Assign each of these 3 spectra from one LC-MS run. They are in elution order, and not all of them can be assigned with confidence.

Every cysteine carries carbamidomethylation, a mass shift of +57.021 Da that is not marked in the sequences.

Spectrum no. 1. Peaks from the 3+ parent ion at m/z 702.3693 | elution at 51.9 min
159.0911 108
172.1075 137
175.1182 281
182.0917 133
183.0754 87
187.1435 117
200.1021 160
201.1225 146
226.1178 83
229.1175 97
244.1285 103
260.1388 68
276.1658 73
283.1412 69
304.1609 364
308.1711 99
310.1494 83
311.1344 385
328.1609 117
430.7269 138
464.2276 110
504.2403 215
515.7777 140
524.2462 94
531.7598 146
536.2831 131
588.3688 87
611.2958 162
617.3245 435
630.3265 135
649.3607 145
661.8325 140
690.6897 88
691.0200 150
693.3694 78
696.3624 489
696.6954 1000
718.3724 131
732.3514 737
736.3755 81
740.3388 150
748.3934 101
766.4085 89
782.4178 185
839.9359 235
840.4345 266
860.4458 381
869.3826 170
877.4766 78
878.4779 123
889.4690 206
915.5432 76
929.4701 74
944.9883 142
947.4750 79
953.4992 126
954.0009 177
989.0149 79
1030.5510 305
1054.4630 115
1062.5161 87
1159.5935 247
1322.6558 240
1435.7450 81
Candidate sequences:
1. QN(deam)QIDKLYAGLKDLAEER: medium
2. QNQ(deam)IDKLYAGLKDLAEER: very low
Interpreted peaks (first sequence):
175.1182	y1
201.1225	int ID-CO
229.1175	int ID
244.1285	int DK
304.1609	y2
430.7269	y7++
504.2403	y4
515.7777	y9++
617.3245	y5
696.3624	parent-H2O+++
696.6954	parent-NH3+++
732.3514	y6
736.3755	b13-NH3++
860.4458	y7
989.0149	y17++
1030.5510	y9

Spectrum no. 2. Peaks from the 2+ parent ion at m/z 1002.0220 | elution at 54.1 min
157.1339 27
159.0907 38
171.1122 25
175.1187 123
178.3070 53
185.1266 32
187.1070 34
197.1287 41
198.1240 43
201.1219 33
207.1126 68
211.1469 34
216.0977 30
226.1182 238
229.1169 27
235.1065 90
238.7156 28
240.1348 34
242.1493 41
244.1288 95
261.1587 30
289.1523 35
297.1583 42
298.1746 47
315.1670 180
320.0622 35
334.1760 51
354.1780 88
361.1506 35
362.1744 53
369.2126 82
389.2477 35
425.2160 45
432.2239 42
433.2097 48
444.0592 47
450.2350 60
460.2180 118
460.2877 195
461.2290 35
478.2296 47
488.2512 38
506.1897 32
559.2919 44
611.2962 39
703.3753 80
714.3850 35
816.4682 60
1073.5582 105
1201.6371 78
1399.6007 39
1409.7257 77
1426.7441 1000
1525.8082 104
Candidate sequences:
1. GSVAYVPQQAWIQN(deam)ATLR: fairly high
Interpreted peaks:
159.0907	imm. W
171.1122	int VA
175.1187	y1
187.1070	int SV
197.1287	int VP
207.1126	int AY-CO
226.1182	b3-H2O
235.1065	int AY
242.1493	int IQ
244.1288	b3
297.1583	b4-H2O
315.1670	b4
334.1760	int VAY
354.1780	int PQQ
389.2477	y3
425.2160	int PQQA
450.2350	a5
460.2180	b5-H2O
460.2877	y4
478.2296	b5
488.2512	int YVPQ
559.2919	b6-H2O
611.2962	int PQQAW
703.3753	y6
816.4682	y7
1073.5582	y9
1201.6371	y10
1409.7257	y12-NH3
1426.7441	y12
1525.8082	y13

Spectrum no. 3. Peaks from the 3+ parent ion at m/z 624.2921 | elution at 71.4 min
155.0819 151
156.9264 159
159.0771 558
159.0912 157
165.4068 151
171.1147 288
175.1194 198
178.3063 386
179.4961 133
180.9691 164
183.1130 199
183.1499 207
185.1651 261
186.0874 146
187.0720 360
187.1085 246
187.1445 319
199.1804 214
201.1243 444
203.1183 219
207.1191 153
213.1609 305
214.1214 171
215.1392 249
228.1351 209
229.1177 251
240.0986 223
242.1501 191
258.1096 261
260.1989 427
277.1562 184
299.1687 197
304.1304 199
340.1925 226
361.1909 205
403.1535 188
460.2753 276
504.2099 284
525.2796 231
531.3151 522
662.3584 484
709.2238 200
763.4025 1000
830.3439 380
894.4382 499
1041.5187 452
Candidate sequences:
1. N(deam)ATN(deam)VEQAFMTMAAEIK: fairly high
Interpreted peaks:
159.0771	a2
187.0720	b2
260.1989	y2
403.1535	b4
460.2753	y4
531.3151	y5
662.3584	y6
763.4025	y7
830.3439	b8
894.4382	y8
1041.5187	y9

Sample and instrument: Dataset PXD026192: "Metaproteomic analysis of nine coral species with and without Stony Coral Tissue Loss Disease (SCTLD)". Experimental condition: organism: Dichocoenia stokesii; material: coral nubbin (tissue with skeleton). Proteins were digested with trypsin. Spectra were acquired on Orbitrap Fusion Lumos.